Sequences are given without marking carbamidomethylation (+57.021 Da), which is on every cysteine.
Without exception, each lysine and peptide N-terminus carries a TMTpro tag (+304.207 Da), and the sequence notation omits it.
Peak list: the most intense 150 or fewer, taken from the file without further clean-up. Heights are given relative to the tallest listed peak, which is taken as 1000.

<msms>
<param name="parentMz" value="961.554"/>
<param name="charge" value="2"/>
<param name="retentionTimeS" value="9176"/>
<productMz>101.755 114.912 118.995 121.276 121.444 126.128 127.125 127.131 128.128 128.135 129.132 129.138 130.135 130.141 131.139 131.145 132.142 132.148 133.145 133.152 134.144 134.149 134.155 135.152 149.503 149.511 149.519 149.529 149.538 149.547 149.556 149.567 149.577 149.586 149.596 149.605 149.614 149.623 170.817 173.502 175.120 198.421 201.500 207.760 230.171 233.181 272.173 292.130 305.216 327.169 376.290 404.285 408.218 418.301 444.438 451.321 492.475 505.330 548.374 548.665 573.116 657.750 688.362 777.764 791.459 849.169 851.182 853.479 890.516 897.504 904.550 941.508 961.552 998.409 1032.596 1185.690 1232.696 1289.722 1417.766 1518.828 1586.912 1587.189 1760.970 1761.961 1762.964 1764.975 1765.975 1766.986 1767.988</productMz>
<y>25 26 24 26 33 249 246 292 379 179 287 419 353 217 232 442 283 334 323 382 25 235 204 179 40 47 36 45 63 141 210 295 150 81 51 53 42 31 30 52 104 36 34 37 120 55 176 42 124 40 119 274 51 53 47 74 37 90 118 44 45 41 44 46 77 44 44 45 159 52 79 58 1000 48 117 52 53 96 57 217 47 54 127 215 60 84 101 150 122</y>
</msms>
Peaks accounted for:
- tag reporter, 126.128
- tag reporter, 127.125
- tag reporter, 127.131
- tag reporter, 128.128
- tag reporter, 128.135
- tag reporter, 129.132
- tag reporter, 129.138
- tag reporter, 130.135
- tag reporter, 130.141
- tag reporter, 131.139
- tag reporter, 131.145
- tag reporter, 132.142
- tag reporter, 132.148
- tag reporter, 133.145
- tag reporter, 133.152
- tag reporter, 134.144
- tag reporter, 134.149
- tag reporter, 134.155
- tag reporter, 135.152
- y1, 175.120
- intact tag, 305.216
- internal QPT, 327.169
- a1, 376.290
- b1, 404.285
- b2, 505.330
- b5, 791.459
- y7, 890.516
- b6, 904.550
- precursor^2, 961.552
- b7, 1032.596
- y10, 1232.696
- y11, 1289.722
- y12, 1417.766
- y13, 1518.828
Best match: VTQGTLQPTLYQIR - very high
PTMs: only the fixed ones; Calculated mass: 1921.0958 Da; Share of listed intensity explained: 67%; Backbone bonds with an ion: 8 of 13; Protein match: Protein flightless-1 homolog (Flii, Q9JJ28); Location: 1049-1062; Taxon: Mus musculus

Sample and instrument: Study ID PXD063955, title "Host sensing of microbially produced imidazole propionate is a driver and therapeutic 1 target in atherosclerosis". Species sampled: Mus musculus. The protein sample was treated with trypsin for digestion. Tandem mass spectra were obtained on Orbitrap Fusion by means of HCD fragmentation.